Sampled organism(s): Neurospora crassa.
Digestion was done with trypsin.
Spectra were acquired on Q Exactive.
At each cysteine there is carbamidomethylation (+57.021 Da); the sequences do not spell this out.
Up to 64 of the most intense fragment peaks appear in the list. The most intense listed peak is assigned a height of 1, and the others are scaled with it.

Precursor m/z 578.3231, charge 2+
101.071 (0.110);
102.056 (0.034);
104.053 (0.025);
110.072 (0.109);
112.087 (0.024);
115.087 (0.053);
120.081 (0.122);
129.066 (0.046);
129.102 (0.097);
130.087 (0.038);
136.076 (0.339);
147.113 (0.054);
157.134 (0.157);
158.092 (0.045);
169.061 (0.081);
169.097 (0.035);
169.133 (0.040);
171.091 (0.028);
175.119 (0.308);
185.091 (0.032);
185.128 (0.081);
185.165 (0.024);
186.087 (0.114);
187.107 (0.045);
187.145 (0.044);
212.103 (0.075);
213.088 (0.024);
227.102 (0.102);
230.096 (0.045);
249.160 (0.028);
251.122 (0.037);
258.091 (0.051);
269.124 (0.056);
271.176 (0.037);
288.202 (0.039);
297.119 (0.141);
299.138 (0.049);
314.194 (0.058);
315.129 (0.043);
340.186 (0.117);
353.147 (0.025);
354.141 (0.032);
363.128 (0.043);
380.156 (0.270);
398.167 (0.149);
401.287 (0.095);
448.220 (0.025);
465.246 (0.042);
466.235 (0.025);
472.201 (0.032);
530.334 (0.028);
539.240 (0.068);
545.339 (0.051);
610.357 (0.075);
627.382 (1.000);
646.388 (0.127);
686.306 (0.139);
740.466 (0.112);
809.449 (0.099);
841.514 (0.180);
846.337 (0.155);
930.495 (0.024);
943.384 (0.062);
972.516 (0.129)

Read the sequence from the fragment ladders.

Precursor m/z 578.3231, charge 2+, neutral mass 1154.632 Da.

With water plus a proton (19.018) as the starting point, the y ladder from the C-terminus reads:
y1 175.119: +156.101 = R
y2 288.202: +113.083 = L/I
y3 401.287: +113.085 = L/I
y4 530.334: +129.047 = E
y5 627.382: +97.048 = P
y6 740.466: +113.084 = L/I
y7 841.514: +101.048 = T
From: last y ion; to: whole peptide (MH+); difference: 314.12 = a mass that would fit Q + W

These singly charged ions give only part of the sequence: [gap 314.12]TLPELLR. I and L are not distinguished.

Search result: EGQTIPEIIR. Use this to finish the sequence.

314.12 = EGQ (calculated 314.123)
The whole peptide comes to 1154.630 Da, against 1154.632 measured.

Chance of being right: 99%
Annotated peaks: 627.38 -> y5 | 175.12 -> y1 | 841.51 -> y7 | 398.17 -> b4-H2O | 297.12 -> b3-H2O | 340.19 -> internal IPE | 186.09 -> internal GQ | 740.47 -> y6 | 101.07 -> Imm-Q | 227.10 -> internal PE | 401.29 -> y3 | 169.06 -> b2-H2O | 610.36 -> y5-NH3 | 314.19 -> y5(2+) | 158.09 -> y1-NH3 | 315.13 -> b3 | 288.20 -> y2 | 271.18 -> y2-NH3 | 102.06 -> a1 | 530.33 -> y4 | 112.09 -> Imm-R-NH3